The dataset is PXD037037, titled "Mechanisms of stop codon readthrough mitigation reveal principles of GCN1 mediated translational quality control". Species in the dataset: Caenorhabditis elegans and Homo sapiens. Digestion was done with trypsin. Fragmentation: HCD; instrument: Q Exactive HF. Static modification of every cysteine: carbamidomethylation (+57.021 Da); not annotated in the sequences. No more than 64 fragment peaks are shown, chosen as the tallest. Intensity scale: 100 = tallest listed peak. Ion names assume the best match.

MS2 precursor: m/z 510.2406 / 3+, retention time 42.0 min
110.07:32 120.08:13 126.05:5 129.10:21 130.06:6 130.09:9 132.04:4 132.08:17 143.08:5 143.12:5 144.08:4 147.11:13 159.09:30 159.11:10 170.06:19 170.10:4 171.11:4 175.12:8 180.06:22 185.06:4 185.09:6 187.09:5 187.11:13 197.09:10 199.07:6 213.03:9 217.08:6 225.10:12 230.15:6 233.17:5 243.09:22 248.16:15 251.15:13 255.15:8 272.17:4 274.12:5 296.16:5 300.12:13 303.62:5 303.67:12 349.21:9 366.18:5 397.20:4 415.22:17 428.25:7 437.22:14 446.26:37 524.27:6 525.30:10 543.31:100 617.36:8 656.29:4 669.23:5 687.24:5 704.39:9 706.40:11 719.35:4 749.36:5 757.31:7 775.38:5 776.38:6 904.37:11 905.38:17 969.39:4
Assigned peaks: y1 147.11 | y2 248.16 | y3 349.21 | y4 446.26 | y5 543.31 | b3 437.22 | b4 524.27 | y1-18 129.10 | y1-17 130.09 | y2-18 230.15 | y4-18 428.25 | y5-18 525.30 | a2 272.17 | int TD-18 199.07 | int TD 217.08 | int HS 225.10 | int LH 251.15 | int PPT 296.16 | imm H 110.07 | imm W 159.09
Match: WLHSMTDDPPTTK 0.99
Modified residues: none; Share of listed intensity explained: 49%; Source protein: NADH dehydrogenase [ubiquinone] 1 alpha subcomplex subunit 12 (NDUFA12, Q9UI09); Protein positions: 89-101; Species: Homo sapiens; Neutral mass: 1527.700 Da